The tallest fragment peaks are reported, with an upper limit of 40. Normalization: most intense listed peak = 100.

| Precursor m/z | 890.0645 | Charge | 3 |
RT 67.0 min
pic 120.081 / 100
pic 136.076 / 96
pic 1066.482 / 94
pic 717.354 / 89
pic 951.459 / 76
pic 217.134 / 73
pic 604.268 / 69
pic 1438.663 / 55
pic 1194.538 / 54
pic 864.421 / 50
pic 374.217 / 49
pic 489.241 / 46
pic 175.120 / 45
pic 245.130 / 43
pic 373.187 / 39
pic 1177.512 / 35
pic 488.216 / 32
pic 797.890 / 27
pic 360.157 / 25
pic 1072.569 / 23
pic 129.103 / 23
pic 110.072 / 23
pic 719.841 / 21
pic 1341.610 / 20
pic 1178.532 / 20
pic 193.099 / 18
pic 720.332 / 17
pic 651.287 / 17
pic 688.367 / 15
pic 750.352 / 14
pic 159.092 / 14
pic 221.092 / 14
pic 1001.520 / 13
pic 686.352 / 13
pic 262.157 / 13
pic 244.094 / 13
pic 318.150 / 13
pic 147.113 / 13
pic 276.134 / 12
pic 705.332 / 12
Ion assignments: 120.081 imm. F | 136.076 imm. Y | 175.120 y1 | 193.099 internal GY-CO | 217.134 internal PF-CO | 221.092 internal GY | 244.094 internal QD | 245.130 internal PF | 276.134 internal FQ | 318.150 b3 | 373.187 internal PFQ | 374.217 y3 | 488.216 internal PFQD | 489.241 y4 | 604.268 y5 | 651.287 b6 | 686.352 b7-CH4SO | 717.354 y6 | 719.841 y12 2+ | 750.352 b7 | 864.421 y7 | 951.459 y8 | 1066.482 y9 | 1177.512 y10-NH3 | 1194.538 y10 | 1341.610 y11 | 1438.663 y12
Candidate sequences:
* IGM[Oxidation]AFDVMGYEPFQDSFLDDQAR (firm)
Modified residues: oxidation on M3; Precursor error: +3.6 ppm; Observed mass: 2667.172 Da; Order taken from the database: I1-M3, A4-D6, M8-E11, Q21-A22

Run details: Organism(s): Triticum aestivum. Recorded for this sample: material: protoplasts; genotype: transient expression of TaSGT1-GFP; treatment: bait TaSGT1-GFP; time: 16 h after transfection; extract: immunoprecipitation eluate. Digestion was done with trypsin. Fragmented using HCD.